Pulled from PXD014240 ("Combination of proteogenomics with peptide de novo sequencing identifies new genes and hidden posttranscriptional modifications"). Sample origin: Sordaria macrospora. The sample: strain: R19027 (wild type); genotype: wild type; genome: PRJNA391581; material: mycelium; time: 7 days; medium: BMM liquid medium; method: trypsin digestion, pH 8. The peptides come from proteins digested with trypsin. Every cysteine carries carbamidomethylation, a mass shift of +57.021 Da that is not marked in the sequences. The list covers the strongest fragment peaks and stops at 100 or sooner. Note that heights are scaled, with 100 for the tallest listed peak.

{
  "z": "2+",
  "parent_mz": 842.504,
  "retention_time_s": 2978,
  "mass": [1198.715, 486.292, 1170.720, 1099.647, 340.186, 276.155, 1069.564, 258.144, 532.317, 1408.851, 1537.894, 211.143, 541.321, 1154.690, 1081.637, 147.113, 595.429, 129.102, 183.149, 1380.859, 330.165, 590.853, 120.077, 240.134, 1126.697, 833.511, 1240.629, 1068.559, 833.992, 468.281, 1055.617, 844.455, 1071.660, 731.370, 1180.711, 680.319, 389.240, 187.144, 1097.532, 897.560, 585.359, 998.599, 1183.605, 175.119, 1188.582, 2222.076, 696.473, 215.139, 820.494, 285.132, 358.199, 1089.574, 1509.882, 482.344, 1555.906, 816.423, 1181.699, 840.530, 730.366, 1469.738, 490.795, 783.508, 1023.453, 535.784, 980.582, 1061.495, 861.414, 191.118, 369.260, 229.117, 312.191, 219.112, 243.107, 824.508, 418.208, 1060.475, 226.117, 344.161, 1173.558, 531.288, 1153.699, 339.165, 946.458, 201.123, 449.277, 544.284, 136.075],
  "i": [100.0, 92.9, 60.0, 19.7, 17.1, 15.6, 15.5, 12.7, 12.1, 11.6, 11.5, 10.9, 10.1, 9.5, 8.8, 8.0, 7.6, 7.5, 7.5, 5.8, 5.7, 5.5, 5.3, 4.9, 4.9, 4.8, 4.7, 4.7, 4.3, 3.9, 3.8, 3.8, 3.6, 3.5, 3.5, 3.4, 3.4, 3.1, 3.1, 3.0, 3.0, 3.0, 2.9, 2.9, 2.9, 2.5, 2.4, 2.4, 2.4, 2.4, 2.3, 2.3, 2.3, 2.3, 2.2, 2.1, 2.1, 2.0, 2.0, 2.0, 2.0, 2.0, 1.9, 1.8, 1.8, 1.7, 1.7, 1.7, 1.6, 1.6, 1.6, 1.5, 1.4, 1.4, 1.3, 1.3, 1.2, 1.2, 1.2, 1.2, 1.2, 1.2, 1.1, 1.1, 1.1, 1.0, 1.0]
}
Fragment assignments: 129.102 y1-H2O+, 147.113 y1+, 183.149 PL-CO internal, 187.144 IT-CO internal, 201.123 TV internal, 211.143 PL internal, 215.139 IT internal, 258.144 y2-H2O+, 276.155 y2+, 340.186 PLE internal, 369.260 b3+, 389.240 y3+, 449.277 b9++, 468.281 y4-H2O+, 482.344 b4+, 486.292 y4+, 490.795 b10-H2O++, 541.321 b11-H2O++, 585.359 y5+, 590.853 b12-H2O++, 595.429 b5+, 696.473 b6+, 783.508 b7+, 833.992 prec-NH3++, 840.530 b8+, 980.582 b10-H2O+, 998.599 b10+, 1081.637 b11-H2O+, 1089.574 y11+, 1099.647 b11+, 1170.720 a12+, 1180.711 b12-H2O+, 1198.715 b12+, 1380.859 a14+, 1408.851 b14+, 1509.882 y15-H2O+, 1537.894 b15+
Likeliest peptide: RLVLITSGGTTVPLEK
Est. probability: 99%
Lower-ranked matches: none
PTMs: none
Formula: C75H134N20O23
Share of listed intensity explained: 75%
Observed mass: 1682.993 Da